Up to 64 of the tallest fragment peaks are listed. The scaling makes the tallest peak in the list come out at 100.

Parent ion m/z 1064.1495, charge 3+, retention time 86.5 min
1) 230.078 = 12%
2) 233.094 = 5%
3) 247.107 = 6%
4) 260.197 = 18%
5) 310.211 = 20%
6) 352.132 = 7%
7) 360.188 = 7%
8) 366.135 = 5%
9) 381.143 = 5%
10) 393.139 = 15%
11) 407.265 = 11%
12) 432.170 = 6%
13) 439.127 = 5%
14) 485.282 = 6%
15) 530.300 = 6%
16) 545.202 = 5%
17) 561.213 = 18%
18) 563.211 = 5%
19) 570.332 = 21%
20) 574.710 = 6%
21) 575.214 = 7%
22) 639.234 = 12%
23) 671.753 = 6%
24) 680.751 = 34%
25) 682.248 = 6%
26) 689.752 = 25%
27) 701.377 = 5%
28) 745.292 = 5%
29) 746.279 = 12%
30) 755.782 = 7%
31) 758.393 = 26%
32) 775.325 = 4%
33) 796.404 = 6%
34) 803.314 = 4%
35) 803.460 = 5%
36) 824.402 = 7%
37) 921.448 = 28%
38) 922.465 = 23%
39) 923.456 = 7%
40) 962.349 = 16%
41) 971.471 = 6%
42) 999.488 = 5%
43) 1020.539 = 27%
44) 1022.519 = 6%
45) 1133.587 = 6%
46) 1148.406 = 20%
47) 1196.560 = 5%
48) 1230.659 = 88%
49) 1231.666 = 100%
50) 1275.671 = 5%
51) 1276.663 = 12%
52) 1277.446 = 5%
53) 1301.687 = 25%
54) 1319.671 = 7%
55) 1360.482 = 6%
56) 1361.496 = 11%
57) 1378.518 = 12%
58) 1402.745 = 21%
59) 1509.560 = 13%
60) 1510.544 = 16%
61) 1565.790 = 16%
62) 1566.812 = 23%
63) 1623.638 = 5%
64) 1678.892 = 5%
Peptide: MFNDPQGC[+57.0215]GEQTM[+15.9949]IYTAPIVYGMYFLK (leaning, 65%); M[+15.9949]FNDPQGC[+57.0215]GEQTMIYTAPIVYGMYFLK (doubtful, 30%)
These differ only in where the modification sits.
Source protein: NTR domain-containing protein (DPMN_187031, A0A9D4DN93); Species: Dreissena polymorpha; Neutral mass: 3189.427 Da
Identified fragments (top candidate):
y2: 260.20
internal PIV: 310.21
internal YGM: 352.13
y3: 407.27
internal PIVYG: 530.30
y4: 570.33
y5: 701.38
y6: 758.39
y7: 921.45
y8: 1020.54
y9: 1133.59
y10: 1230.66
y10 13C: 1231.67
y11: 1301.69
y12: 1402.75
y13: 1565.79
y14: 1678.89

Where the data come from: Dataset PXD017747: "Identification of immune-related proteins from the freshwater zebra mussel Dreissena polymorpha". Sample from Dreissena polymorpha. Protein digestion was performed with trypsin. The spectra were recorded on Q Exactive HF.